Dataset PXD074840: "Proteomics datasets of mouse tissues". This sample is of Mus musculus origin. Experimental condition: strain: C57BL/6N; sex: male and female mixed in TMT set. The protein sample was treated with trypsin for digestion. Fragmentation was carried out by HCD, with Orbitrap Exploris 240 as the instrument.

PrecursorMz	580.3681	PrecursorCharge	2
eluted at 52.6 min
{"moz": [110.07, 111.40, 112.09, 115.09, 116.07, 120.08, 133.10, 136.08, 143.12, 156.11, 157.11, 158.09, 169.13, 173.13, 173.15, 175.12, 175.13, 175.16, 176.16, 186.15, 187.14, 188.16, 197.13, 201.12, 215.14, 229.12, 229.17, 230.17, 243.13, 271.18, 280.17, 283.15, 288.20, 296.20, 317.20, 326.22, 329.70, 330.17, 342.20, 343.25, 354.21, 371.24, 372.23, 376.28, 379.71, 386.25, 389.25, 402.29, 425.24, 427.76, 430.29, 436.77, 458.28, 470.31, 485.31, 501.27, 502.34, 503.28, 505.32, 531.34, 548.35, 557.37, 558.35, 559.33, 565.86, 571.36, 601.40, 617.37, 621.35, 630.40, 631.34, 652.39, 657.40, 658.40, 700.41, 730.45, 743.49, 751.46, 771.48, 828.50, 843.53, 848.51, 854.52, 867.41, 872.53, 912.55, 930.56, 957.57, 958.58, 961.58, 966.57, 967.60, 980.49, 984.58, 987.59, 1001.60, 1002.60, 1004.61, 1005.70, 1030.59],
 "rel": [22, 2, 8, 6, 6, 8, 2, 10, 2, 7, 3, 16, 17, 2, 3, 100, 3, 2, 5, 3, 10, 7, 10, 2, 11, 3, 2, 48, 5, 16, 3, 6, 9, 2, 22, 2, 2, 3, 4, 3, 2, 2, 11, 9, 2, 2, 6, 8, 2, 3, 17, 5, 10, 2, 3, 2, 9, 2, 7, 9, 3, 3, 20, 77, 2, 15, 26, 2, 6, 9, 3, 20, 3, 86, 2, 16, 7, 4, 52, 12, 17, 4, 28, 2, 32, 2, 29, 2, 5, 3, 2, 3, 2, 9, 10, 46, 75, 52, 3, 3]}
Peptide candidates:
- (tmt)-SIEVLTLR, 0.99
Modified residues: a TMT 6/10/11-plex tag on the N-terminus; Monoisotopic mass: 1158.7175 Da; Backbone bonds with an ion: 7 of 7; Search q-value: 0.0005; From protein: Low-density lipoprotein receptor-related protein 2 (Lrp2, A2ARV4); Residues: 1845-1852; Order not shown by the fragments: none
What each peak is:
112.09: R-NH3 immonium
157.11: y1-H2O+
158.09: y1-NH3+
175.12: y1+
187.14: int LT-CO
197.13: int LT-H2O
201.12: int EV-CO
215.14: int LT
229.12: int EV
230.17: whole tag
243.13: int IE
271.18: y2-NH3+
288.20: y2+
317.20: b1+
342.20: int IEV
371.24: y3-H2O+
372.23: y3-NH3+
389.25: y3+
402.29: a2+
430.29: b2+
485.31: y4-NH3+
502.34: y4+
531.34: a3+
559.33: b3+
571.36: p-H2O++
601.40: y5+
630.40: a4+
658.40: b4+
730.45: y6+
743.49: a5+
771.48: b5+
843.53: y7+
854.52: b6-H2O+
872.53: b6+
967.60: b7-H2O+